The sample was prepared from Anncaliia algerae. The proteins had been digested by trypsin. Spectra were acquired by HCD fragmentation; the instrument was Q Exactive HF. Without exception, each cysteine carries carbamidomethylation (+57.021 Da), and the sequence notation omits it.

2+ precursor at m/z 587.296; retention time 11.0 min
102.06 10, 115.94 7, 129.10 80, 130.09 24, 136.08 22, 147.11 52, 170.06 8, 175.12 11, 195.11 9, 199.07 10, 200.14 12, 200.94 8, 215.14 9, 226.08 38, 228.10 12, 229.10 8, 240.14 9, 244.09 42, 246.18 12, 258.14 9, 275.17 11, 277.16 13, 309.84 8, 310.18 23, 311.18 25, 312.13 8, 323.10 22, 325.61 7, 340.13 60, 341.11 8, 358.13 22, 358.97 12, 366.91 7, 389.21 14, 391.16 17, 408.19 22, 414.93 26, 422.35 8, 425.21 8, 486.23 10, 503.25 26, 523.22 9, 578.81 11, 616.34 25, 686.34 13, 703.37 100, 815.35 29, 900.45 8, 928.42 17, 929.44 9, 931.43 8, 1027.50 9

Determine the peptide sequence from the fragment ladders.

A precursor at m/z 587.296 with charge 2+ means a neutral mass of 1172.577 Da.

Reading from the C-terminal end, the y series starts at water plus a proton (19.018):
y1 147.11: +128.09 = K
y2 275.17: +128.06 = Q
y3 389.21: +114.04 = N
y4 503.25: +114.04 = N
y5 616.34: +113.09 = L/I
y6 703.37: +87.03 = S
The gap from the last y ion to the whole peptide (MH+) is 470.21, which corresponds to an unresolved gap

Series: b; read from: N-terminus; start: a proton (1.007):
b2 244.09: +243.08 = a gap that may be D + Q, or E + N, or G + W (this step gives no order)
b3 358.13: +114.04 = N

Across the two ladders, b 358.13 to the complement of y 703.37: 113.09 = L/I

Result: [243.08]NLSLNNQK, incomplete where a mass is shown. Leu and Ile weigh the same, so both are written L.

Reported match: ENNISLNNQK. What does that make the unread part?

Gap 243.08 -> EN (243.086)
Peptide mass: 1172.579 Da (calculated).

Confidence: 99%
Assigned peaks: a1 = 102.06 | y1-18 = 129.10 | y1-17 = 130.09 | y1 = 147.11 | b2-18 = 226.08 | b2 = 244.09 | y2-17 = 258.14 | y2 = 275.17 | b3-18 = 340.13 | b3-17 = 341.11 | b3 = 358.13 | y3 = 389.21 | y4-17 = 486.23 | y4 = 503.25 | y5 = 616.34 | y6-17 = 686.34 | y6 = 703.37